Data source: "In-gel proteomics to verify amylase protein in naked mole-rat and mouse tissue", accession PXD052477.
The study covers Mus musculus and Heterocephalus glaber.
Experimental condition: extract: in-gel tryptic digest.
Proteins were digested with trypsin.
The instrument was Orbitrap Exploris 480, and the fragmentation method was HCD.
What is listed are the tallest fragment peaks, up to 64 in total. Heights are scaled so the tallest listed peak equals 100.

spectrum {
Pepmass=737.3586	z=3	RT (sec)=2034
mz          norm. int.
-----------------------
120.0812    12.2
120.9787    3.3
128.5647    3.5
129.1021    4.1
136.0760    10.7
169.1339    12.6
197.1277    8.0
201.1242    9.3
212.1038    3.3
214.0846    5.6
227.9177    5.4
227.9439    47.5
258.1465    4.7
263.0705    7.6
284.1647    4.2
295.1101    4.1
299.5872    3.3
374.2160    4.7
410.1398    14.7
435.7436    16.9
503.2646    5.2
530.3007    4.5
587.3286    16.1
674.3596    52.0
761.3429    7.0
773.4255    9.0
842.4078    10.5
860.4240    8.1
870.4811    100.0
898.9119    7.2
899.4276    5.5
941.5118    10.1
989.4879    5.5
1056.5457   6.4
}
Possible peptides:
1. EVEKM(ox)GAVFM(ox)DAPVSGGVGAAR | good
PTMs: oxidation on M5 and oxidation on M10
Chemical formula: C93H152N26O32S2
Monoisotopic mass: 2209.0507 Da
Precursor error: +1.5 ppm
Share of listed intensity explained: 75%
Backbone bonds with an ion: 10 of 21
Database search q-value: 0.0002
Residues the ladder does not order: E1-A7, F9-M10, G17-V18, G19-R22
Fragment annotation:
- 374.22: y4
- 530.30: y6
- 587.33: y7
- 674.36: y8
- 773.43: y9
- 870.48: y10
- 435.74: y10++
- 941.51: y11
- 1056.55: y12
- 761.34: b7
- 860.42: b8
- 842.41: b8-H2O
- 989.49: b9-H2O
- 201.12: a2
- 169.13: internal PV-CO
- 197.13: internal PV
- 258.15: internal EK
- 263.07: internal M(ox)D
- 295.11: internal FM(ox)
- 410.14: internal FM(ox)D
- 120.08: imm(F)